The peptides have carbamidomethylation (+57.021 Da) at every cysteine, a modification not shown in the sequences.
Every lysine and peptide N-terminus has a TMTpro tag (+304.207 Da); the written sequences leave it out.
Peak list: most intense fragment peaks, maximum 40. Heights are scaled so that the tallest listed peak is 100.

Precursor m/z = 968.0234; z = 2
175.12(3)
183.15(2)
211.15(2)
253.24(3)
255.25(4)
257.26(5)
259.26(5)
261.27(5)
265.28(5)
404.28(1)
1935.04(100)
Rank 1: VAAAESMPLLLECAR, 60%
Explained peaks:
175.12(3) <y1>
183.15(2) <?>
211.15(2) <?>
253.24(3) <?>
255.25(4) <?>
257.26(5) <?>
259.26(5) <?>
261.27(5) <?>
265.28(5) <?>
404.28(1) <b1>
1935.04(100) <p>

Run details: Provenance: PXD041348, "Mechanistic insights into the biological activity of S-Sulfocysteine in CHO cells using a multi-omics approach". The sample under study is from Cricetulus griseus. Recorded for this sample: run type: fraction series; strain: CHO-K1 GS; material: cells; extract: tryptic peptides, high pH reversed-phase fraction; fraction: fraction 3. Proteins were proteolysed with trypsin. Spectrometer: timsTOF Pro.